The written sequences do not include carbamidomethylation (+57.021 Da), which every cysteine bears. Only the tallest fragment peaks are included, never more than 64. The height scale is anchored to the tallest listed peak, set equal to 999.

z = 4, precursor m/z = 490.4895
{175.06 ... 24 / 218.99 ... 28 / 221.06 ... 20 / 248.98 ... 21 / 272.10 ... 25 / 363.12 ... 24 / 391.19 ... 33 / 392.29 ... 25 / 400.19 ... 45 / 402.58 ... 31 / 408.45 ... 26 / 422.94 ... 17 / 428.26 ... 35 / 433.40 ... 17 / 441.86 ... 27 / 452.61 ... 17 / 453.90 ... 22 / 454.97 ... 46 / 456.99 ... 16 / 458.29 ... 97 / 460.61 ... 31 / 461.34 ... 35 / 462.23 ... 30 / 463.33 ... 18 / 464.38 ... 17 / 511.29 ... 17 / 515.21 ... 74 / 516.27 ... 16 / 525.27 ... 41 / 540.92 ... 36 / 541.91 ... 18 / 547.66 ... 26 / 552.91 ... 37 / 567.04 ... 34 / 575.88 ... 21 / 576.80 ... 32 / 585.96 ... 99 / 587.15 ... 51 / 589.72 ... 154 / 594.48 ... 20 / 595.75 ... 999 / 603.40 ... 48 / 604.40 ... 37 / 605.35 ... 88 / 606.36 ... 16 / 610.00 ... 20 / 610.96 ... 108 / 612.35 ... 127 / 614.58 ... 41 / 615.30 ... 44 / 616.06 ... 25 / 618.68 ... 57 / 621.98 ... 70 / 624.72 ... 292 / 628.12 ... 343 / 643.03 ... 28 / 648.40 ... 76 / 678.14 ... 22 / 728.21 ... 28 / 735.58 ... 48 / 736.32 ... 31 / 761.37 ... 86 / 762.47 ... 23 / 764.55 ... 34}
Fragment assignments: y3+ at 391.19 | y5+ at 605.35 | y16+++ at 595.75 | y17+++ at 624.72 | b2+ at 175.06 | b12++ at 612.35 | y10++ or y16-H2O+++ at 589.72 | y5+ isotope at 606.36
Proposed peptides:
  SSGSLGHRPSQEMDVMLK | 0.99
Modified residues: none | Elemental formula: C80H135N25O28S2 | Mass error: -3.1 ppm | Matched intensity: 42% | Bond coverage: 5 of 17 | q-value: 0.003 | From protein: Centrosomal protein of 170 kDa (Cep170, Q6A065) | Stretches of unproven order: G3-E12, D14-V15, M16-K18

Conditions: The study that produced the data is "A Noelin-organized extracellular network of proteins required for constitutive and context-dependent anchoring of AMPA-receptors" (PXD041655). Species listed for the study: Mus musculus and Rattus norvegicus. Sample conditions: method: Orbitrap Elite, nanoLC-MS/MS, CID top-10, positive; genotype: wild type; treatment: affinity purification with anti-GluA1-4 antibody mix. The peptides result from digestion with trypsin. Fragmentation used: CID. Fragment m/z values are accurate only to about 0.5.